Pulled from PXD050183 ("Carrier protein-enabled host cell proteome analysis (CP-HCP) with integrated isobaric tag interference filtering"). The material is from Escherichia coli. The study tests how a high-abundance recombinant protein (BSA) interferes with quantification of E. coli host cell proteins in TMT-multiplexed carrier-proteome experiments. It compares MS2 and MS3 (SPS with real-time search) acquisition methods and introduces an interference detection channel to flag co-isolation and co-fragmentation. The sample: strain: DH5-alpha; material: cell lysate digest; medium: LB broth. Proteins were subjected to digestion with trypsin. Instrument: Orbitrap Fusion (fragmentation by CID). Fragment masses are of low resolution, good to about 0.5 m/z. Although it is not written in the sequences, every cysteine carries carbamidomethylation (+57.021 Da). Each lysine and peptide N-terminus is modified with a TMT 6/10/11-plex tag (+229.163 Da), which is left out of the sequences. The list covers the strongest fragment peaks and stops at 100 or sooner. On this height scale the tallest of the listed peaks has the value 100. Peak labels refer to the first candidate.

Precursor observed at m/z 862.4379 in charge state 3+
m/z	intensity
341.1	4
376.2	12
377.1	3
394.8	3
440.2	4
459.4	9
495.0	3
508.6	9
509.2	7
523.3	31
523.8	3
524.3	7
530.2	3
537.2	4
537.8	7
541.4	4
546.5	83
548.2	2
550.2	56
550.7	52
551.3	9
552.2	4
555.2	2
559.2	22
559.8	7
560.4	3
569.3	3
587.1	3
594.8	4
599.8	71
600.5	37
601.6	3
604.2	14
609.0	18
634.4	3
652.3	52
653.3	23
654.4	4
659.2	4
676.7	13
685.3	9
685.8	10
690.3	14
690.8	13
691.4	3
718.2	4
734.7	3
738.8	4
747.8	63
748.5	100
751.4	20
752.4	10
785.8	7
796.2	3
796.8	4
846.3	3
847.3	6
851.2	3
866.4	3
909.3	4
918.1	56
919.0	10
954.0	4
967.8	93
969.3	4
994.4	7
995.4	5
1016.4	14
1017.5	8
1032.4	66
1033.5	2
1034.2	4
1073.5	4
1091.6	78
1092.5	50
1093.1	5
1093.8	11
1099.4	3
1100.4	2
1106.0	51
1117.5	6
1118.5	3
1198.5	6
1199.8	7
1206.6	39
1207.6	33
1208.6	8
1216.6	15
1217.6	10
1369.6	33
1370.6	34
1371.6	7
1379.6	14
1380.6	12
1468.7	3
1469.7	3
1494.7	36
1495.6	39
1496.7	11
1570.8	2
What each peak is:
376.2  y1+
523.3  y2+
652.3  y3+
751.4  y4+
866.4  y5+
1091.6  y7+
546.5  y7++
1206.6  y8+
604.2  y8++
1369.6  y9+
685.8  y9++
1468.7  y10+
734.7  y10++
530.2  b2+
394.8  b4++
459.4  b5++
1016.4  b6+
508.6  b6++
1117.5  b7+
559.2  b7++
1216.6  b8+
609.0  b8++
1379.6  b9+
690.3  b9++
1494.7  b10+
747.8  b10++
918.1  b13++
967.8  b14++
1032.4  b15++
1106.0  b16++
634.4  y3-H2O+
1073.5  y7-H2O+
1099.4  b7-H2O+
1198.5  b8-H2O+
599.8  b8-H2O++
377.1  y1+ iso1
653.3  y3+ iso1
752.4  y4+ iso1
1017.5  b6+ iso1
1092.5  y7+ iso1
1100.4  b7-H2O+ iso1
1118.5  b7+ iso1
1207.6  y8+ iso1
1217.6  b8+ iso1
1370.6  y9+ iso1
1380.6  b9+ iso1
1469.7  y10+ iso1
1495.6  b10+ iso1
Peptide matches:
1. YHEEEVTVYDPQDVEFK [0.99]
Chemical formula: C112[13C]8H175N23[15N]2O38
Precursor error: +6.9 ppm
Bond coverage: 13 of 16
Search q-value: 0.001
Cleavage: one end was not made by the enzyme